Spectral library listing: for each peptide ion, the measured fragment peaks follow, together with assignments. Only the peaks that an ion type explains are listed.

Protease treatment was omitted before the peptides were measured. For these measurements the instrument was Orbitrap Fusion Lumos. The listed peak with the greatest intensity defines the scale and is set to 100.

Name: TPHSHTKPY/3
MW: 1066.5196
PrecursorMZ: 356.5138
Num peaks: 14
110.071 35 H immonium
136.075 29 Y immonium
182.080 8 y_1
279.133 100 y_2
308.134 8 internal SHT-H2O
326.144 9 internal SHT
349.196 12 internal HTK-H2O
367.208 9 internal HTK
454.241 10 internal SHTK
463.205 6 internal HSHT
732.367 10 y_6
851.413 14 y_7-H2O
869.421 25 y_7
966.475 16 y_8
Assignment confidence: 0.99